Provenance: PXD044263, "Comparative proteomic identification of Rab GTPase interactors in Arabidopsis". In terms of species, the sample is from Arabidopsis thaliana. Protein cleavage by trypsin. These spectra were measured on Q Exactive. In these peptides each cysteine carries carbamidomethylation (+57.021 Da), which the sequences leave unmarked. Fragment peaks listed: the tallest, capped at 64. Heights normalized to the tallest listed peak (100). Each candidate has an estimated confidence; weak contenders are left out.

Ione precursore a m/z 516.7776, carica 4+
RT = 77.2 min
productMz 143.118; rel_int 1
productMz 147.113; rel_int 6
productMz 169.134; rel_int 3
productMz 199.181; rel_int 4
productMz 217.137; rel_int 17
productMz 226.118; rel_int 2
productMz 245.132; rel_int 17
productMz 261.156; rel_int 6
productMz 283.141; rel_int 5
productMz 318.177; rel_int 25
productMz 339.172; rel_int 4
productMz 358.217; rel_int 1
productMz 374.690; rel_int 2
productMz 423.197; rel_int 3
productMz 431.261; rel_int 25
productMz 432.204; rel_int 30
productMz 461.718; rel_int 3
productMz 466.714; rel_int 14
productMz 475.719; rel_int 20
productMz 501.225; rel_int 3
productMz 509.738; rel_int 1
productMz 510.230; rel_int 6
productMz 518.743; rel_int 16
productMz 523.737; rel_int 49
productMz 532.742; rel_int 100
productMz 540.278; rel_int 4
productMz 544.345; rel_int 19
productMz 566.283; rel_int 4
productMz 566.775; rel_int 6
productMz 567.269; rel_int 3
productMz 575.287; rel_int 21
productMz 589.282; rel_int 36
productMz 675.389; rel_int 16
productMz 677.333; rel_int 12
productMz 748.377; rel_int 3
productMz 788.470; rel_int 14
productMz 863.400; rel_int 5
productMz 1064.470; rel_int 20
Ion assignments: 147.113 -> y_1 +K; 261.156 -> y_2 +N; 318.177 -> y_3 +G; 431.261 -> y_4 +I; 544.345 -> y_5 +L; 675.389 -> y_6 +M; 788.470 -> y_7 +I; 540.278 -> b_4; 677.333 -> b_5 +H; 339.172 -> b_5^2; 748.377 -> b_6 +A; 374.690 -> b_6^2; 863.400 -> b_7 +D; 432.204 -> b_7^2; 475.719 -> b_8^2 +S; 1064.470 -> b_9 +N; 532.742 -> b_9^2; 589.282 -> b_10^2 +I; 423.197 -> b_7-18^2; 466.714 -> b_8-18^2; 523.737 -> b_9-18^2; 217.137 -> internal IM-28; 245.132 -> internal IM; 358.217 -> internal IML
Peptide candidates: {"(+26.02)-ELRDHADSNIVIMLIGNK": "fairly high, 85%"}
Mods: an acetaldehyde adduct on the N-terminus
Precursor mass error: -1.0 ppm
Observed mass: 2063.081 Da